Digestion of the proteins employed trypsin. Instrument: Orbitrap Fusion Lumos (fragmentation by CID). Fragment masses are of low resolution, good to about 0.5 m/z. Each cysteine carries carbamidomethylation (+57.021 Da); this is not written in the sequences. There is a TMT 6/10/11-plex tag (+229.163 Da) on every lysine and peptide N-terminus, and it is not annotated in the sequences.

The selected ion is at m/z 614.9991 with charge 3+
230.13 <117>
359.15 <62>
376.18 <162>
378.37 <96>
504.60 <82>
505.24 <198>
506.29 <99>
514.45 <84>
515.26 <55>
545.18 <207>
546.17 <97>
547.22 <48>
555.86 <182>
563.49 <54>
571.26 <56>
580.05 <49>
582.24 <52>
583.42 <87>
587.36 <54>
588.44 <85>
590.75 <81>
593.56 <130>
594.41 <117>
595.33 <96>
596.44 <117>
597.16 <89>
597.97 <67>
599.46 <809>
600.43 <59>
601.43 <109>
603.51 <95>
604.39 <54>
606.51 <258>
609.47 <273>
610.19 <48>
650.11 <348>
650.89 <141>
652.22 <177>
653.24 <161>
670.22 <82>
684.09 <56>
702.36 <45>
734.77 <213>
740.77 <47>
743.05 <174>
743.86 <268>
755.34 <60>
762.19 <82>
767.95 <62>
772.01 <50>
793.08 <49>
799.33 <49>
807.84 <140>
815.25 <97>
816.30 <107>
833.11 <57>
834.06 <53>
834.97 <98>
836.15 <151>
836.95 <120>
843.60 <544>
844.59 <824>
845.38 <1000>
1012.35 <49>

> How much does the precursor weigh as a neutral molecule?
That works out to 1841.975 Da: (m/z − 1.00728) × 3.

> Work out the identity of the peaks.
mz,ion
376.18,y1 +K
505.24,y2 +E
652.22,y3 +F
815.25,y4 +Y
650.11,y8^2+
743.05,y10^2+ +AD
545.18,b3 +EAD
596.44,b8^2+
670.22,b9^2+ +F
755.34,b5-NH3
587.36,b8-H2O^2+
546.17,b3 isotope

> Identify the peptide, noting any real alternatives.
{"EADRAQQYFEK": "firm, 99%"}

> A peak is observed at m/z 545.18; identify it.
The peak at m/z 545.18 comes from b3, that is, the first 3 residues (EAD), charge 1+.

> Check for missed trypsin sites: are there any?
1, located after R4.

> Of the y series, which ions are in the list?
y1, y2, y3, y4, y8 and y10.

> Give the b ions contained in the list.
b3, b8 and b9.